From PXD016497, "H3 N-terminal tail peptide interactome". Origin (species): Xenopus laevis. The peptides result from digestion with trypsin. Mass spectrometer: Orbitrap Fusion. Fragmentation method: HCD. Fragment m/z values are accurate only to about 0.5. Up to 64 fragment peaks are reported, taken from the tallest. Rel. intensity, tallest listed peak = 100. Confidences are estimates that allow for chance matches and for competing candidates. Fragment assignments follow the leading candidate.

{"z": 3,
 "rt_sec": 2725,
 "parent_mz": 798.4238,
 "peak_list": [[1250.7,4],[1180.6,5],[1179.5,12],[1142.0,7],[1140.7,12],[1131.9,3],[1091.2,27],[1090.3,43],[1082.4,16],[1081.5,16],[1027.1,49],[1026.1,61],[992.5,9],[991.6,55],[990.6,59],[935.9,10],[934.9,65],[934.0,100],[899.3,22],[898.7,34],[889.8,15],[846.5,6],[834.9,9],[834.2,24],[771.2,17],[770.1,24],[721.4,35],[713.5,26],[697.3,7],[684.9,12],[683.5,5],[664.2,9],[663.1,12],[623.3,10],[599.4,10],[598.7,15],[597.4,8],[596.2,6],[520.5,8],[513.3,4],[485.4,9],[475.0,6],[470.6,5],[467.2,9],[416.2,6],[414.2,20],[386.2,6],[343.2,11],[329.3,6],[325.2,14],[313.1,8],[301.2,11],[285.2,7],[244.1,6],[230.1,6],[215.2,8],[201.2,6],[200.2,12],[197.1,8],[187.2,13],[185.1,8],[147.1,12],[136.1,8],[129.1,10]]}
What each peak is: 136.1 [imm. Y], 187.2 [a2+], 197.1 [b2-H2O+], 215.2 [b2+], 325.2 [b3-H2O+], 329.3 [y3-NH3+], 343.2 [b3+], 386.2 [a4+], 414.2 [b4+], 416.2 [y4-NH3+], 596.2 [y5+], 598.7 [y10++], 623.3 [y16+++], 663.1 [y11++], 713.5 [y12++], 770.1 [y13++], 834.2 [y14++], 834.9 [b15++], 898.7 [y15++], 899.3 [b16++], 934.0 [y16++], 990.6 [y17++], 1026.1 [y18++], 1090.3 [y19++], 1140.7 [y20++]
Interpretation: LTQALAEQLTKPARFEYSNGR, probability 0.99
Mods: none
Chemical formula: C105H169N31O33
Monoisotopic mass: 2392.2499 Da
Error: -0.1 ppm
Share of listed intensity explained: 51%
Cleavages seen: 13 of 20
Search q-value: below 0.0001
Neutral mass: 2392.250 Da
Order taken from the database: P12-F15, Y17-R21